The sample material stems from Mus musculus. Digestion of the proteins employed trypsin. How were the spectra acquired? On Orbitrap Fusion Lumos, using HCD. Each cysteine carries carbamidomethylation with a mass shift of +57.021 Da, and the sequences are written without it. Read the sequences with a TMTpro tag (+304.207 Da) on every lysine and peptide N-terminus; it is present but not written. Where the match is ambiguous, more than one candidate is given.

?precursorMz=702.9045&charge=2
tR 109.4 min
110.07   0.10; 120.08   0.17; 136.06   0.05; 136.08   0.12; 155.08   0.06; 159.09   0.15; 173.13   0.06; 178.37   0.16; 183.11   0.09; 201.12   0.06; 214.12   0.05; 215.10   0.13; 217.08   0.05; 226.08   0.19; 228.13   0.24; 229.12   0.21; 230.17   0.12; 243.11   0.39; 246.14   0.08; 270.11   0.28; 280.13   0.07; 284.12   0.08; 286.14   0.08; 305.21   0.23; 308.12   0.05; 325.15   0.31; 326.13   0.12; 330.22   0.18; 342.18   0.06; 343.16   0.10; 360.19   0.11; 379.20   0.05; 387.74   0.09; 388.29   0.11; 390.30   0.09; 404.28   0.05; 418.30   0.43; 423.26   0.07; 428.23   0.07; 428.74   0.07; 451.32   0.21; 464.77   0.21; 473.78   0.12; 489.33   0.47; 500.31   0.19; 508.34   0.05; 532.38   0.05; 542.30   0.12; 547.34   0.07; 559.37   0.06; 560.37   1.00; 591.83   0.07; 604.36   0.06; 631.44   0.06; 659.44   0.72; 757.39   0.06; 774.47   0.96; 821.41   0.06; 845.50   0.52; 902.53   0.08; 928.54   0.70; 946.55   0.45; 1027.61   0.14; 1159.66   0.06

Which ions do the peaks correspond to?
173.13 (internal-TV-CO), 183.11 (internal-TV-H2O), 201.12 (internal-TV), 214.12 (internal-VN), 215.10 (internal-VD), 228.13 (y2-H2O), 229.12 (y2-NH3), 243.11 (internal-NQ), 246.14 (y2), 286.14 (internal-AVD), 305.21 (intact tag), 342.18 (y3-H2O), 343.16 (y3-NH3), 360.19 (y3), 390.30 (a1), 418.30 (b1), 489.33 (b2), 532.38 (a3), 560.37 (b3), 631.44 (a4), 659.44 (b4), 774.47 (b5), 845.50 (b6), 928.54 (b7-H2O), 946.55 (b7), 1027.61 (b8-H2O), 1159.66 (b9)

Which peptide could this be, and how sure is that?
LAAVDATVNQV 0.99

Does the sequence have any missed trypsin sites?
No missed sites.

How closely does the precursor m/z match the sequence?
Against the calculated m/z of 702.9045, the error is 0.0 ppm.

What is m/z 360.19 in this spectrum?
mz=360.19; ion=y3; description=the last 3 residues (NQV), charge 1+